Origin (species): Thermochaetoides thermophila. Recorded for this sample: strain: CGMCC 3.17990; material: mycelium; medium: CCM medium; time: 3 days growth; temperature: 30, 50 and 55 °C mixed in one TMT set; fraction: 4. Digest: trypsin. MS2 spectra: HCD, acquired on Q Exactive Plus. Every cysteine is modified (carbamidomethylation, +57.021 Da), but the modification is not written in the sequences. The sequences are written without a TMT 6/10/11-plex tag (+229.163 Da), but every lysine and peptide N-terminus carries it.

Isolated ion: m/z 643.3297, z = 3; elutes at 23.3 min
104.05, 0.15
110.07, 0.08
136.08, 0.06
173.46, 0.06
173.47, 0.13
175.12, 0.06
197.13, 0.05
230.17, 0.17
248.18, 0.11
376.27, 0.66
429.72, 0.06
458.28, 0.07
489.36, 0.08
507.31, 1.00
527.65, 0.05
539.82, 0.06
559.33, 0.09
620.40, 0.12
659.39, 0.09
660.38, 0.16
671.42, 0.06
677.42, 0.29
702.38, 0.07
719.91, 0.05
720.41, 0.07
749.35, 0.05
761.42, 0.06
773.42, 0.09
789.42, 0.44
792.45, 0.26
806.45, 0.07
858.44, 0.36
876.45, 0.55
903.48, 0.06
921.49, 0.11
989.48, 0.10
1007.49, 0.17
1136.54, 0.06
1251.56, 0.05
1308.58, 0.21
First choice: VETTESMEDGLMK
P(correct): 99%
Theoretical neutral mass: 1926.9684 Da; Matched intensity: 79%; From protein: Uncharacterized protein (CTHT_0070440, G0SHL3); Residues: 408-420; Precursor neutral mass: 1926.967 Da; Order taken from the database: V1-E2
Assigned peaks:
104.05, 0.15 = immonium M
110.07, 0.08 = unknown
136.08, 0.06 = unknown
173.46, 0.06 = unknown
173.47, 0.13 = unknown
175.12, 0.06 = unknown
197.13, 0.05 = unknown
230.17, 0.17 = intact tag
248.18, 0.11 = unknown
376.27, 0.66 = y_1
429.72, 0.06 = unknown
458.28, 0.07 = b_2
489.36, 0.08 = unknown
507.31, 1.00 = y_2
527.65, 0.05 = unknown
539.82, 0.06 = unknown
559.33, 0.09 = b_3
620.40, 0.12 = y_3
659.39, 0.09 = unknown
660.38, 0.16 = b_4
671.42, 0.06 = unknown
677.42, 0.29 = y_4
702.38, 0.07 = unknown
719.91, 0.05 = unknown
720.41, 0.07 = unknown
749.35, 0.05 = unknown
761.42, 0.06 = a_5
773.42, 0.09 = unknown
789.42, 0.44 = b_5
792.45, 0.26 = y_5
806.45, 0.07 = unknown
858.44, 0.36 = b_6-18
876.45, 0.55 = b_6
903.48, 0.06 = y_6-18
921.49, 0.11 = y_6
989.48, 0.10 = b_7-18
1007.49, 0.17 = b_7
1136.54, 0.06 = b_8
1251.56, 0.05 = b_9
1308.58, 0.21 = b_10